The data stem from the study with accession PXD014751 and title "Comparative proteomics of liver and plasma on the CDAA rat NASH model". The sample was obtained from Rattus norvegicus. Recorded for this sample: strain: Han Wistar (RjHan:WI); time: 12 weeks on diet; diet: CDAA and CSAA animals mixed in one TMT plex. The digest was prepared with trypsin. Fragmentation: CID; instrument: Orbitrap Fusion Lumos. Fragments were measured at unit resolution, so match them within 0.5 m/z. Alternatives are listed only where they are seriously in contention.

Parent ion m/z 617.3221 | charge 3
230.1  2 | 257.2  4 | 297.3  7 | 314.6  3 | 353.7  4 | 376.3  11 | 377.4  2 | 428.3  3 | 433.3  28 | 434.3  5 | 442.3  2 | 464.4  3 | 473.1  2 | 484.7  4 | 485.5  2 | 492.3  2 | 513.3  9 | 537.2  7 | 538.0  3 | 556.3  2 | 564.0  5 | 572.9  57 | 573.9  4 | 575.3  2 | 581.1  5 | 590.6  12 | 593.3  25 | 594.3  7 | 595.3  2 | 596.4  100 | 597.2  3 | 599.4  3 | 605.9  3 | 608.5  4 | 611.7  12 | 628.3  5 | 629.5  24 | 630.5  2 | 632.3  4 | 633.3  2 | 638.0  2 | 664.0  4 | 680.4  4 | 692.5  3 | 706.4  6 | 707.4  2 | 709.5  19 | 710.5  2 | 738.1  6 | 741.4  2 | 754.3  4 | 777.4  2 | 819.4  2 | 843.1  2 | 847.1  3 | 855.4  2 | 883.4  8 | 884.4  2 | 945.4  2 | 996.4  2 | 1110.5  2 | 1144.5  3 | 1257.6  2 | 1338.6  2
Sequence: [+229.1629]-LC[+57.0215]EPSEQALC[+57.0215]GK[+229.1629]
Match confidence: almost certain
PTMs: a TMT 6/10/11-plex tag on the N-terminus, carbamidomethylation on C2, carbamidomethylation on C10 and a TMT 6/10/11-plex tag on K12
Formula: C72[13C]8H134N18[15N]2O25S2
Calculated mass: 1848.9480 Da
Precursor mass error: -1.9 ppm
Matched intensity: 50%
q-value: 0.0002
Observed mass: 1848.944 Da
Order taken from the database: C2-E3, P4-E6
Marked peaks: 572.9 is b8^2; 433.3 is y2; 593.3 is y3; 629.5 is b9^2; 709.5 is b10^2; 611.7 is parent-H2O^3; 376.3 is y1; 537.2 is b7^2; 297.3 is y3^2; 594.3 is y3 13C; 706.4 is y4; 434.3 is y2 13C; 353.7 is y4^2; 632.3 is b3; 754.3 is y11^2; 1144.5 is b8; 464.4 is b6-H2O^2; 1257.6 is b9; 707.4 is y4 13C; 777.4 is y5; 377.4 is y1 13C; 945.4 is b6; 633.3 is b3 13C